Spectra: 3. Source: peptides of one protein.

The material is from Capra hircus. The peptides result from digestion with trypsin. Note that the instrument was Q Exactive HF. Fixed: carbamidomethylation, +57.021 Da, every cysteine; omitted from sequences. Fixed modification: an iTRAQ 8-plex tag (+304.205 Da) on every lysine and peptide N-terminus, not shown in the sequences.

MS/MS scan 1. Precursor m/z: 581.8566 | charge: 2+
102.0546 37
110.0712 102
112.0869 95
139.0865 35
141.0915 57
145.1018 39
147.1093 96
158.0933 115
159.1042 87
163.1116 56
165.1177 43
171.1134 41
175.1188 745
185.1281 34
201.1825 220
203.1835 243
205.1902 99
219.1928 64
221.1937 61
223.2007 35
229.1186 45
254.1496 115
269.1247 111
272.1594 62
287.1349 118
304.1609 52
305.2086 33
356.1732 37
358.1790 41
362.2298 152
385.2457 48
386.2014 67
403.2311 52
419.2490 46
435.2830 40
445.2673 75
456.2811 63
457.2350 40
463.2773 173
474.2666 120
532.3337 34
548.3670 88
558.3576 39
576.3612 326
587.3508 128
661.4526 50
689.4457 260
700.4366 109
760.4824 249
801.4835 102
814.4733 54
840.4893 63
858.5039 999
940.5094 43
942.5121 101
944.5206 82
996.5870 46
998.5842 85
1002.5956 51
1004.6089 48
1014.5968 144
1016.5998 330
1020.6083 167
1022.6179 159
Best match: GTLLAVER
Confidence in the match: 99%
Peak labels: 102.0546 -> imm. E, 112.0869 -> imm. R-NH3, 158.0933 -> y1-NH3, 171.1134 -> internal AV, 175.1188 -> y1, 185.1281 -> internal LA, 229.1186 -> internal VE, 287.1349 -> y2-NH3, 304.1609 -> y2, 362.2298 -> b1, 386.2014 -> y3-NH3, 403.2311 -> y3, 435.2830 -> a2, 445.2673 -> b2-H2O, 457.2350 -> y4-NH3, 463.2773 -> b2, 474.2666 -> y4, 548.3670 -> a3, 558.3576 -> b3-H2O, 576.3612 -> b3, 587.3508 -> y5, 661.4526 -> a4, 689.4457 -> b4, 700.4366 -> y6, 760.4824 -> b5, 801.4835 -> y7

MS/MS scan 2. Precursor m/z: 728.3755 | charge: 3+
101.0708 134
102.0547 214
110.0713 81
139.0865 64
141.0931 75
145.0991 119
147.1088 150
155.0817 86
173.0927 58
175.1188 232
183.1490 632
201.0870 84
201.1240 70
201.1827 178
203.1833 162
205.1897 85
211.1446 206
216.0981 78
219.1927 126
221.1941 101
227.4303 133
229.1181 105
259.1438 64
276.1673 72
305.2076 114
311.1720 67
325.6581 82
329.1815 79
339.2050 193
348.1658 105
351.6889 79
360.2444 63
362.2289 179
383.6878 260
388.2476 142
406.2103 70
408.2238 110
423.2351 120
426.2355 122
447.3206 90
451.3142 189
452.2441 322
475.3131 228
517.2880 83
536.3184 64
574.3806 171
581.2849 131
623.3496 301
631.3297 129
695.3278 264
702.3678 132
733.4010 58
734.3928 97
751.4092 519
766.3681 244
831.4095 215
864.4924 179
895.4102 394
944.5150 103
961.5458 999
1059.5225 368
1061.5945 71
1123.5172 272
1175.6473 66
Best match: M(ox)ENAELDVPIQSIFTR
Confidence in the match: 99%
Peak labels: 101.0708 -> imm. Q, 102.0547 -> imm. E, 173.0927 -> internal AE-CO, 175.1188 -> y1, 183.1490 -> internal PI-CO, 201.0870 -> internal AE, 201.1240 -> internal SI, 211.1446 -> internal PI, 216.0981 -> internal QS, 229.1181 -> internal LD, 259.1438 -> y2-NH3, 276.1673 -> y2, 311.1720 -> internal IQS-H2O, 329.1815 -> internal IQS, 339.2050 -> internal PIQ, 406.2103 -> y3-NH3, 423.2351 -> y3, 426.2355 -> internal PIQS, 452.2441 -> b1, 517.2880 -> b2-CH4SO, 536.3184 -> y4, 581.2849 -> b2, 623.3496 -> y5, 631.3297 -> b3-CH4SO, 695.3278 -> b3, 702.3678 -> b4-CH4SO, 733.4010 -> y6-H2O, 751.4092 -> y6, 766.3681 -> b4, 831.4095 -> b5-CH4SO, 864.4924 -> y7, 895.4102 -> b5, 944.5150 -> y8-NH3, 961.5458 -> y8, 1059.5225 -> b7-CH4SO, 1123.5172 -> b7, 1175.6473 -> y10

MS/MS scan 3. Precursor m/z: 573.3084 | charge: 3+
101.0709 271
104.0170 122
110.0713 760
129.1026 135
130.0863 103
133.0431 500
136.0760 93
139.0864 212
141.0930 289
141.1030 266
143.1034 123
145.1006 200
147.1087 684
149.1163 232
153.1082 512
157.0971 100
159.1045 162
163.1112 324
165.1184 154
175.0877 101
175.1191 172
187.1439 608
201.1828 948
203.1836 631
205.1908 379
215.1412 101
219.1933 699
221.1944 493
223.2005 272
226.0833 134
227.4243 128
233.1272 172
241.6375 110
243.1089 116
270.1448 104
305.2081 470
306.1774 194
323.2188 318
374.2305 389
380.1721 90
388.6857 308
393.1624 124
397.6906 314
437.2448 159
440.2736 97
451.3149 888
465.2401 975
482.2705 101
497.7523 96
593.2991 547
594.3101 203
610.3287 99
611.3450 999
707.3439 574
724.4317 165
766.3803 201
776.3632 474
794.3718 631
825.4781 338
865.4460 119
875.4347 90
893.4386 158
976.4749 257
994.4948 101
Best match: CQNSVTICK
Confidence in the match: 99%
Peak labels: 101.0709 -> imm. Q, 133.0431 -> imm. C(cam), 306.1774 -> y2²⁺, 437.2448 -> a1, 451.3149 -> y1, 465.2401 -> b1, 593.2991 -> b2, 611.3450 -> y2, 707.3439 -> b3, 724.4317 -> y3, 766.3803 -> a4, 776.3632 -> b4-H2O, 794.3718 -> b4, 825.4781 -> y4, 865.4460 -> a5, 875.4347 -> b5-H2O, 893.4386 -> b5, 976.4749 -> b6-H2O, 994.4948 -> b6

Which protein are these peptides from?
Thrombospondin-1 (THBS1, A0A452F1G2).

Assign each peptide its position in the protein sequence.
GTLLAVER (149-156), MENAELDVPIQSIFTR (221-236), CQNSVTICK (389-397).

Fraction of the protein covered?
Coverage = 33/1218 residues = 3%.